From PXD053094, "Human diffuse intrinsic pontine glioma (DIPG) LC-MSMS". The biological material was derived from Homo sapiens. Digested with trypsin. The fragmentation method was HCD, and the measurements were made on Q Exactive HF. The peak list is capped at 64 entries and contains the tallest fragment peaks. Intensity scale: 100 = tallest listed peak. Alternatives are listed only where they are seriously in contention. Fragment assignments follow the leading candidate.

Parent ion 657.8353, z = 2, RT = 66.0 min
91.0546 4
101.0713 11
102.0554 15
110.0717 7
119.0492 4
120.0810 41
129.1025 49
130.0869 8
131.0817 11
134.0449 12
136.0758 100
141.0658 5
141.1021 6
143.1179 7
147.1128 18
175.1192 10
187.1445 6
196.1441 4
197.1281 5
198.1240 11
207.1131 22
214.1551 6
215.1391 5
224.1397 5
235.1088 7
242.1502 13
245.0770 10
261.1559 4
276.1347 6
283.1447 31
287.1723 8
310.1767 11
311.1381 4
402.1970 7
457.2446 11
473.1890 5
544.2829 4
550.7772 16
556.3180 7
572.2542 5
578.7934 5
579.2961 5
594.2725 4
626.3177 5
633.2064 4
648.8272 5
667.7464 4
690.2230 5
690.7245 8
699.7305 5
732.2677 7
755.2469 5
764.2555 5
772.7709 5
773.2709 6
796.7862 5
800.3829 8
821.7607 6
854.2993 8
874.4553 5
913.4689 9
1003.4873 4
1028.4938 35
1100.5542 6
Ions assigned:
147.1128: y1 +K
310.1767: y2 +Y
457.2446: y3 +F
556.3180: y4 +V
800.3829: y6 +ED
913.4689: y7 +I
1028.4938: y8 +D
578.7934: y9(2+) +K
287.1723: b2 +[Carbamidomethyl]-TK
402.1970: b3 +D
129.1025: y1-H2O
130.0869: y1-NH3
626.3177: b5-H2O
131.0817: a1
648.8272: precursor-H2O(2+)
245.0770: ED internal
283.1447: FY-CO internal
311.1381: FY internal
473.1890: DIED internal
102.0554: imm. E
120.0810: imm. F
136.0758: imm. Y
579.2961: y9(2+) 13C
Proposed peptide: [Carbamidomethyl]-TKDIEDVFYK [90%]
Theoretical neutral mass: 1313.6503 Da
Protein match: Serine/arginine-rich splicing factor 1 (SRSF1, Q07955)
Species: Homo sapiens
Order taken from the database: E5-D6